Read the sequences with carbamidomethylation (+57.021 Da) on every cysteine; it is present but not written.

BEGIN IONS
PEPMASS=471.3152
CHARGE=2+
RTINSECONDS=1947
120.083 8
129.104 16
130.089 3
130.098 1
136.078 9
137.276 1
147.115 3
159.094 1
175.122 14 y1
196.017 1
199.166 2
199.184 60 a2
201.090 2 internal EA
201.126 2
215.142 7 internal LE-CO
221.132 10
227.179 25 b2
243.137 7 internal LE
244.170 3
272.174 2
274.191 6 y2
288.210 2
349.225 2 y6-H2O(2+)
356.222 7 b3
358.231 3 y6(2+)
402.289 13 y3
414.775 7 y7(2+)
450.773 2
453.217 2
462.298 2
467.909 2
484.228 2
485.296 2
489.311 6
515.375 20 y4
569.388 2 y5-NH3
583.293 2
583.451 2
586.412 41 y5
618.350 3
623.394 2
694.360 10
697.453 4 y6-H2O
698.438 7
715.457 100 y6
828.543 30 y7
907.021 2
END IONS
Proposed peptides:
- ILEALKVR: 0.99
Modifications: none | Molecular formula: C43H80N12O11 | Bonds covered: 7 of 7 | Source protein: E3 ubiquitin-protein transferase RMND5A (RMND5A, Q9H871) | Residues: 160-167 | Protein's organism: Homo sapiens | Measured neutral mass: 940.616 Da

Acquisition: The sample was taken from Homo sapiens. Peptides were generated by digestion with trypsin. These are HCD spectra.